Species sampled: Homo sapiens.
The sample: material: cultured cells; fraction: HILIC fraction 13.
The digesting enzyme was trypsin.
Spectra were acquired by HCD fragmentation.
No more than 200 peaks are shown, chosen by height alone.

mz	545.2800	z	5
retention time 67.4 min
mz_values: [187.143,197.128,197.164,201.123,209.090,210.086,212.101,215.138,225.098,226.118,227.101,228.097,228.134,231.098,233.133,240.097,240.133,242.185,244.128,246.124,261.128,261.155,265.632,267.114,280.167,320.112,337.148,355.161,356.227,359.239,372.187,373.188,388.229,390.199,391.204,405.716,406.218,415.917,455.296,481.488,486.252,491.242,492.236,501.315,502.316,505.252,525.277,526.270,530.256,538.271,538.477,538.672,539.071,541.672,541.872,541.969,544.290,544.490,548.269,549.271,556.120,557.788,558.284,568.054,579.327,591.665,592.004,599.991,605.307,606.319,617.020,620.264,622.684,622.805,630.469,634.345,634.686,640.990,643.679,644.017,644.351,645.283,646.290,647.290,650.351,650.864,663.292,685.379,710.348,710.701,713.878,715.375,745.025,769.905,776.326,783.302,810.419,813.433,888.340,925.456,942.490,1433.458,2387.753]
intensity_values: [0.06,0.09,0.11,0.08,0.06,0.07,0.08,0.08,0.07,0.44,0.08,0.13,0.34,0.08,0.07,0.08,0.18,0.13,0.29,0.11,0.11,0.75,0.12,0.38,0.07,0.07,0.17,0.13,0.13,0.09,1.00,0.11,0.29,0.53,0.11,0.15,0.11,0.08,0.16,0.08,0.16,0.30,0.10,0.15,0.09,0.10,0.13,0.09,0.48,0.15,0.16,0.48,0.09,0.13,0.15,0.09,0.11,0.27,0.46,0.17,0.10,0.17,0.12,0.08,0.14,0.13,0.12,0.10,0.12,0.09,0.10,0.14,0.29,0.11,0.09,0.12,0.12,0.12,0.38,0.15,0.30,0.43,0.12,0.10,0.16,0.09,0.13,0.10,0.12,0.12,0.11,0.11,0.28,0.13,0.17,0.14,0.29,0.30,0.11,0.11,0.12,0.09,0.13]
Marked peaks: 261.16 y2 +NK, 390.20 y3 +E, 491.24 y4 +T, 246.12 y4^2, 548.27 y5 +G, 663.29 y6 +D, 242.19 b2 +KL, 356.23 b3 +N, 455.30 b4 +V, 685.38 b6 +TE, 813.43 b7 +Q, 942.49 b8 +E, 643.68 b16^3, 244.13 y2-NH3, 372.19 y3-H2O, 530.26 y5-H2O, 265.63 y5-H2O^2, 645.28 y6-H2O, 776.33 y7-H2O, 925.46 b8-NH3, 541.67 parent-H2O^5, 541.87 parent-NH3^5, 201.12 internal-VT, 228.13 internal-LN, 231.10 internal-TE, 261.13 internal-LM[+15.9949], 486.25 internal-EKID, 373.19 y3-H2O+i, 391.20 y3+i, 549.27 y5+i, 644.02 b16^3+i, 644.35 b16^3+2i, 646.29 y6-H2O+i, 647.29 y6-H2O+2i
First choice: KLNVTEQEKIDKLM[+15.9949]IEMDGTENK, probability 60%; KLNVTEQEKIDKLMIEM[+15.9949]DGTENK, probability 35%
The doubt is over which residue is modified.